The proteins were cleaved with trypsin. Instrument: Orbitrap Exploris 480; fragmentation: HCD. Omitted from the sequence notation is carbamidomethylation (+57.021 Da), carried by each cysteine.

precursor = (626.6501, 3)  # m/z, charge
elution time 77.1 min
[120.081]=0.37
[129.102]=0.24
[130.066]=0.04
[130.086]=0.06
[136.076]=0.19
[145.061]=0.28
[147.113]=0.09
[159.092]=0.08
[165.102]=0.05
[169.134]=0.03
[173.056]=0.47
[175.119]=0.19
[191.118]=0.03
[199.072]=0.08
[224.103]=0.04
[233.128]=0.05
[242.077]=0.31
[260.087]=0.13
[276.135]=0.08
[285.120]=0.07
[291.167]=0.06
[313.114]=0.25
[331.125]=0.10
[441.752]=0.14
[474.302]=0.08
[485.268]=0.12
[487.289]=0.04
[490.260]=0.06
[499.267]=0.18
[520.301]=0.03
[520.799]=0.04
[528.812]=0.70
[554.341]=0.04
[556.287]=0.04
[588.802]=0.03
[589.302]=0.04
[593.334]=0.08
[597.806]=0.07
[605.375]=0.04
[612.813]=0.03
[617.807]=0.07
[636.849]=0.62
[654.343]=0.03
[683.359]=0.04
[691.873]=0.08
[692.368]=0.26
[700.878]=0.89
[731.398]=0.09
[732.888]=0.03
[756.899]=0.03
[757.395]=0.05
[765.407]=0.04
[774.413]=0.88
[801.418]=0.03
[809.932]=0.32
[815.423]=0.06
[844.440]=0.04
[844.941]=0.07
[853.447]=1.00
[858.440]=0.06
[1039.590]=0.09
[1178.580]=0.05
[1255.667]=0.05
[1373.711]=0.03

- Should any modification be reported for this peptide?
  Modified: yes (carbamylation on the N-terminus).

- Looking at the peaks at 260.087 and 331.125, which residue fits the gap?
  The separation is 71.038, consistent with alanine (A) at residue mass 71.037.

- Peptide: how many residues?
  Residue count: 16.

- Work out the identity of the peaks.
  y1 at 175.119, y4 at 474.302, y9++ at 528.812, y10++ at 593.334, y11++ at 636.849, y12++ at 700.878, y13++ at 774.413, y14++ at 809.932, y15++ at 853.447, b1 at 173.056, b2 at 260.087, b3 at 331.125, y9-NH3 at 1039.590, y9-NH3++ at 520.301, y11-NH3 at 1255.667, y12-H2O++ at 691.873, y12-NH3++ at 692.368, y13-H2O++ at 765.407, y14-NH3++ at 801.418, y15-H2O++ at 844.440, y15-NH3++ at 844.941, b2-H2O at 242.077, b3-H2O at 313.114, a1 at 145.061, FQ internal at 276.135, imm F at 120.081, y9-NH3++ isotope at 520.799

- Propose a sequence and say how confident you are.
  [+43.0058]-ESAFQSEPRISESLVR [fairly confident, 90%]

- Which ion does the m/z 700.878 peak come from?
  Ion: y12++. m/z: 700.878. Corresponds to the last 12 residues (QSEPRISESLVR), charge 2+.

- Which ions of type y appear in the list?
  y1, y4, y9, y10, y11, y12, y13, y14 and y15.